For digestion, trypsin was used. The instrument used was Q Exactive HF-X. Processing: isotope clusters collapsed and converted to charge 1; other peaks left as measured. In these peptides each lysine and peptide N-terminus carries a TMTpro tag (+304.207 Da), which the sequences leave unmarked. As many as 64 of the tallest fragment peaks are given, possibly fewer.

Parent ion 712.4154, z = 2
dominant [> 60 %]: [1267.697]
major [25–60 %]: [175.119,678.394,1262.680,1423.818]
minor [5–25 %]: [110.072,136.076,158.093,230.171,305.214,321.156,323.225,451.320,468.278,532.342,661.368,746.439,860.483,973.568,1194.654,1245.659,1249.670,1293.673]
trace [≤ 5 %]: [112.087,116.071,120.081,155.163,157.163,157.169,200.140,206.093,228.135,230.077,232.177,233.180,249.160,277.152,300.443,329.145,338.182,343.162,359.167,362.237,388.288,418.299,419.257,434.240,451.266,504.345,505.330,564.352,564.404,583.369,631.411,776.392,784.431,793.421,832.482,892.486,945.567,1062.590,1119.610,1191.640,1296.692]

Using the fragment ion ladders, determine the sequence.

The uncharged mass of the precursor at m/z 712.4154 (2+) is 1422.816 Da.

y-ion ladder, read starting at the C-terminus, from H2O plus a proton (19.018):
y1 175.119: +156.101 = R
y2 338.182: +163.063 = Y
y3 451.266: +113.084 = L/I
y4 564.352: +113.086 = L/I
y5 678.394: +114.042 = N
y6 793.421: +115.027 = D
y7 892.486: +99.065 = V
y9 1062.590: +170.104 = a gap, perhaps A + V, or G + L/I
Last y ion to MH+: 361.23 = G with the terminal +304.21

The b series goes from the N-terminus, and its starting value is a proton (1.007):
b1 362.237: +361.230 = G with the terminal +304.21
b2 419.257: +57.020 = G
b3 532.342: +113.085 = L/I
b4 631.411: +99.069 = V
b5 746.439: +115.028 = D
b6 860.483: +114.044 = N
b7 973.568: +113.085 = L/I
Step from the last b ion to MH+ less water: 432.24 = an unassigned stretch

The matched sequence, GGIVDNILYR, has a theoretical mass of 1422.816 Da. The ladders do not distinguish L from I.

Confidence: secure
Fragment annotation:
175.119  y(1)
338.182  y(2)
451.266  y(3)
564.352  y(4)
678.394  y(5)
793.421  y(6)
892.486  y(7)
1062.590  y(9)
362.237  b(1)
419.257  b(2)
532.342  b(3)
631.411  b(4)
746.439  b(5)
860.483  b(6)
973.568  b(7)
158.093  y(1)-NH3
321.156  y(2)-NH3
434.240  y(3)-NH3
661.368  y(5)-NH3
776.392  y(6)-NH3
504.345  a(3)
832.482  a(6)
945.567  a(7)
1423.818  precursor
329.145  int VDN
343.162  int DNI
112.087  R-NH3 immonium
136.076  Y immonium
305.214  cleaved tag